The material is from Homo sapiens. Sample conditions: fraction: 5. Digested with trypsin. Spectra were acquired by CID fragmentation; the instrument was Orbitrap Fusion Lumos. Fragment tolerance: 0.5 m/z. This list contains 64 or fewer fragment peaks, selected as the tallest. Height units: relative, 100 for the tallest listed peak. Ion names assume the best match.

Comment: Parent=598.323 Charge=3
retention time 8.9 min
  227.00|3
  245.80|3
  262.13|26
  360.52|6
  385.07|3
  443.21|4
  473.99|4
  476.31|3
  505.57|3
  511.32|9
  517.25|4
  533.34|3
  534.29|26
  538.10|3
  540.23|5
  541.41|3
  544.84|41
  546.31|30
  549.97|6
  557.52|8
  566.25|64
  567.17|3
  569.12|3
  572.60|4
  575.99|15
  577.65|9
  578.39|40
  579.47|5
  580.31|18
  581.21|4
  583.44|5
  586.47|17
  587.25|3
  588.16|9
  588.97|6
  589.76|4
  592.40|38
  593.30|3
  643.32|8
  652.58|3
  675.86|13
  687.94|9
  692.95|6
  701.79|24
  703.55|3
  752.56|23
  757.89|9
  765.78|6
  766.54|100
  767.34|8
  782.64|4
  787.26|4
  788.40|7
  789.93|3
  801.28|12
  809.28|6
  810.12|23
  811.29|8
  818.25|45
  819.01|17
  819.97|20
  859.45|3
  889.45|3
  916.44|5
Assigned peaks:
262.13: y2 +SR
575.99: y8^2
675.86: y10^2 +AE
443.21: b2 +(tmt)-GR
643.32: b4 +AE
916.44: b7 +GSE
701.79: b9^2 +K(tmt)E
766.54: b10^2 +E
511.32: b10^3
810.12: b11^2 +S
859.45: y5-H2O
757.89: b10-NH3^2 or b10-H2O^2
801.28: b11-H2O^2 or b11-NH3^2
592.40: precursor-H2O^3
Plausible peptides:
#1 (tmt)-GRAEGSEK(tmt)EESR (prob. 98%)
PTMs: a TMT 6/10/11-plex tag on the N-terminus and a TMT 6/10/11-plex tag on K8 | Monoisotopic mass: 1791.9481 Da | Explained intensity: 36% | Bonds covered: 6 of 11 | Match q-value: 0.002 | Source protein: Leucine-rich repeat-containing protein 47 (LRRC47, Q8N1G4) | Location: 270-281 | Order not fixed by the main ion series: G1-R2, A3-E4, G5-E7, K8-E9